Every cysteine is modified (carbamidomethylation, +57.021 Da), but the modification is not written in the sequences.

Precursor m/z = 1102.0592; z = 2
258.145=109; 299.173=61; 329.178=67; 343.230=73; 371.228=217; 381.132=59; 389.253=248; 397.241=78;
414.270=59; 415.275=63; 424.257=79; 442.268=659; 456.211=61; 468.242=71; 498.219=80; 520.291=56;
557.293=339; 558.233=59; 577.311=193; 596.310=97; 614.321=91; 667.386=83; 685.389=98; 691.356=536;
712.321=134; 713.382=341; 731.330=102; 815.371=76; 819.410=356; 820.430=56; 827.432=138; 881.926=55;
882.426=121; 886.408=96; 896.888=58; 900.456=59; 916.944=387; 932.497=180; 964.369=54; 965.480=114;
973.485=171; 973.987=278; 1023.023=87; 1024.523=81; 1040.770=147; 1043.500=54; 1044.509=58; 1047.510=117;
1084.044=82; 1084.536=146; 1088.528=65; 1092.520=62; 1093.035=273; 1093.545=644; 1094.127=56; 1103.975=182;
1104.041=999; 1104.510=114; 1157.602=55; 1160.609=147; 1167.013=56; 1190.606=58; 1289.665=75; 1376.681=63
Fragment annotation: 389.253 (y3 +TVR(+14.02)) | 520.291 (y4 +M) | 577.311 (y5 +G) | 691.356 (y6 +N) | 819.410 (y7 +Q) | 932.497 (y8 +L) | 1160.609 (y10 +LD) | 1376.681 (y12 +SE) | 916.944 (y17^2) | 973.485 (y18^2 +L) | 1023.023 (y19^2 +V) | 258.145 (b3 +TGV) | 371.228 (b4 +L) | 442.268 (b5 +A) | 557.293 (b6 +D) | 614.321 (b7 +G) | 713.382 (b8 +V) | 827.432 (b9 +N) | 1043.500 (b11 +SE) | 424.257 (b5-18) | 596.310 (b7-18) | 414.270 (a5) | 685.389 (a8) | 1093.545 (precursor-17^2) | 973.987 (y18^2 13C) | 1044.509 (b11 13C)
Putative IDs:
1. TGVLADGVNSELDLQNGMTVR(+14.02): 85%
Mods: methylation on R21 | Elemental formula: C91H155N27O34S | Precursor error: +4.0 ppm | Intensity explained: 57% | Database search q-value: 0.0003 | Residues the ladder does not order: T1-G2, S10-E11, L12-D13, T19-R21

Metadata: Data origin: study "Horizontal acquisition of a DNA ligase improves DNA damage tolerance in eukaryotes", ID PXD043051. Source species: Adineta vaga. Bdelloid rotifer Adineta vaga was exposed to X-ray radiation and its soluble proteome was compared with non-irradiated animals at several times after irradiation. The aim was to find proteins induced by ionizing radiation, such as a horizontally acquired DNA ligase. Recorded for this sample: material: whole animal soluble protein extract. Protease for the digest: trypsin. Note that the instrument was timsTOF Pro.